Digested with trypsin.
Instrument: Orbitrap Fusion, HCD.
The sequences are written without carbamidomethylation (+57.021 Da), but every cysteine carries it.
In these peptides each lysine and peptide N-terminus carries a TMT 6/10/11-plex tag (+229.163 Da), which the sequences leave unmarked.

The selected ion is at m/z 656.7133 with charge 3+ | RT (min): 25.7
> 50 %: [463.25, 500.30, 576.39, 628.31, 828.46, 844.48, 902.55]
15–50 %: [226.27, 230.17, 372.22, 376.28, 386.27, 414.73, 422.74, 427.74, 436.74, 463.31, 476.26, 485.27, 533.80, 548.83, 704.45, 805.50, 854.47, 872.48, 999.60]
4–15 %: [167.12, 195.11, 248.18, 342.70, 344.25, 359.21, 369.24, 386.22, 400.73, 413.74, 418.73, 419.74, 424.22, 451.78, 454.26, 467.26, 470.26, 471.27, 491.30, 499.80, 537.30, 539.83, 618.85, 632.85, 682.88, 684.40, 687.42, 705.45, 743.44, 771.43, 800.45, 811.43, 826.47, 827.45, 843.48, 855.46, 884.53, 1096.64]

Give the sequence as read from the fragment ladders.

Converting the precursor at m/z 656.7133 (3+) to neutral mass gives 1967.118 Da.

y ions: C-terminus first, starting mass water plus a proton (19.018):
y1 376.28: +357.26 = K(+229.16)
y2 463.31: +87.03 = S
y3 576.39: +113.08 = L/I
y4 704.45: +128.06 = Q
y5 805.50: +101.05 = T
y6 902.55: +97.05 = P
y7 999.60: +97.05 = P
Last y -> MH+ (whole peptide): 968.53 = an unread stretch

b ions in order from the N-terminus, measured from a proton (1.007):
b1 386.27: +385.26 = R with the terminal +229.16
b ion 684.40: +298.13 = an unread stretch
b ion 771.43: +87.03 = S
b ion 872.48: +101.05 = T

Joining the ladders at b 872.48 and y 999.60: 97.05 = P

Partial sequence: R<gap 298.13>STPPPTQLSK. Mass does not tell L from I, so L stands for either.

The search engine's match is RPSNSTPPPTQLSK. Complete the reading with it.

- PSN: calculated 298.128, observed 298.13
Calculated mass 1967.121 Da; observed 1967.118 Da.

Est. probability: 99%
Peak identities:
  167.12 int. PP-CO
  195.11 int. PP
  230.17 whole tag
  342.70 b4++
  376.28 y1+
  386.22 b5++
  386.27 b1+
  424.22 int. PPTQ
  427.74 b6-H2O++
  436.74 b6++
  451.78 y6++
  463.31 y2+
  476.26 b7-H2O++
  485.27 b7++
  491.30 y7-H2O++
  500.30 y7++
  533.80 b8++
  537.30 int. PPTQL
  539.83 y8-H2O++
  548.83 y8++
  576.39 y3+
  632.85 b10++
  684.40 b4+
  687.42 y4-NH3+
  704.45 y4+
  771.43 b5+
  805.50 y5+
  844.48 a6+
  854.47 b6-H2O+
  855.46 b6-NH3+
  872.48 b6+
  884.53 y6-H2O+
  902.55 y6+
  999.60 y7+